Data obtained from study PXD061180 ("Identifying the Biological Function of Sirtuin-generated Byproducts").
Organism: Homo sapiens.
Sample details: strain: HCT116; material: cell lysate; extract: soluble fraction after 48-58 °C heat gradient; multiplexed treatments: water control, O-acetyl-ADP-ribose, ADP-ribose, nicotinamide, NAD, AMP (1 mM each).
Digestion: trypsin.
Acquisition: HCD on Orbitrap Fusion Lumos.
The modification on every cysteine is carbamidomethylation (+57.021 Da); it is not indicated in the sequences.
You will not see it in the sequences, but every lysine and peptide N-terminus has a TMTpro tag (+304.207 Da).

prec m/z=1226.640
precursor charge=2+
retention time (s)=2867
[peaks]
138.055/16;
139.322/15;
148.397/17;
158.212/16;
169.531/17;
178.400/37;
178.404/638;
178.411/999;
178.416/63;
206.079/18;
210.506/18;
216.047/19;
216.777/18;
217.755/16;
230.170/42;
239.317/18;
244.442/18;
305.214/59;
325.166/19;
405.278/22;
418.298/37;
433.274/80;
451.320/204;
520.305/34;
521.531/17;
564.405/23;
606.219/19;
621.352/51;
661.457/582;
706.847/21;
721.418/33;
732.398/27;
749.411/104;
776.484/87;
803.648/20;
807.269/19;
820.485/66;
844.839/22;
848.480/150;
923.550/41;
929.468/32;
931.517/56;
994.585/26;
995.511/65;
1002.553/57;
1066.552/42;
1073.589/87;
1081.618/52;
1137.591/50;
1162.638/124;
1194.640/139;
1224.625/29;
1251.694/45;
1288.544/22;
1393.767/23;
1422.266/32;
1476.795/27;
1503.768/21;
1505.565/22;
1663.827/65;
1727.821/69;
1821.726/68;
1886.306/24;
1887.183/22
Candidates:
1. QSTQVM(ox)AASM(ox)SAFDPLK | 99%
Calculated monoisotopic mass: 2451.2635 Da
Matched intensity: 46%
Bond coverage: 16 of 16
Precursor neutral mass: 2451.265 Da
Order not fixed by the main ion series: none
Peak assignments:
| m/z | ion |
|---|---|
| 305.214 | tag ion |
| 405.278 | a1 |
| 433.274 | b1 |
| 451.320 | y1 |
| 520.305 | b2 |
| 564.405 | y2 |
| 621.352 | b3 |
| 661.457 | y3 |
| 721.418 | a4 |
| 749.411 | b4 |
| 776.484 | y4 |
| 820.485 | a5 |
| 848.480 | b5 |
| 923.550 | y5 |
| 931.517 | b6-CH4SO |
| 994.585 | y6 |
| 995.511 | b6 |
| 1002.553 | b7-CH4SO |
| 1066.552 | b7 |
| 1073.589 | b8-CH4SO |
| 1081.618 | y7 |
| 1137.591 | b8 |
| 1194.640 | prec-CH4SO^2 |
| 1224.625 | b9 |
| 1251.694 | y9-CH4SO |
| 1393.767 | y11-CH4SO |
| 1727.821 | b14-CH4SO |